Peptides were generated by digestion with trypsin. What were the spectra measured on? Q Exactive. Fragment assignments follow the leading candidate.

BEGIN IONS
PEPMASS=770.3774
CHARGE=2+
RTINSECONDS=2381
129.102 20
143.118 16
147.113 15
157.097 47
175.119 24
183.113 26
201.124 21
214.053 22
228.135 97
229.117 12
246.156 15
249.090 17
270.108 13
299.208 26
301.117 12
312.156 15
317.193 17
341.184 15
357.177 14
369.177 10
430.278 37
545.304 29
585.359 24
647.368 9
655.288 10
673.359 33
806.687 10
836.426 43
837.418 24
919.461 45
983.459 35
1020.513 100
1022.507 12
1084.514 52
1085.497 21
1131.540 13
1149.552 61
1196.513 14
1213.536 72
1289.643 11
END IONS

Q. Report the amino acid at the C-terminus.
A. R (arginine).

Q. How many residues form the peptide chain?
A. 14 residues.

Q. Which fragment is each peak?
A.
y1	175.119
y2	246.156
y3	317.193
y4	430.278
y5	545.304
y6	673.359
y7	836.426
y8	983.459
y9	1084.514
b2	157.097
b3	228.135
y8-CH4SO	919.461
y9-CH4SO	1020.513
y10-CH4SO	1149.552
y10-NH3	1196.513
a2	129.102
internal-VE-CO	201.124
internal-VE	229.117
internal-TM(ox)	249.090
internal-QDL	357.177

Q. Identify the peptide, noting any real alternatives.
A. VGAVETM(ox)YQDLAAR (99%)

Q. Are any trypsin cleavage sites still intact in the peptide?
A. No missed sites.

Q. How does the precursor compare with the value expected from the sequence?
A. Theory gives m/z 770.3772; the error is then +0.2 ppm.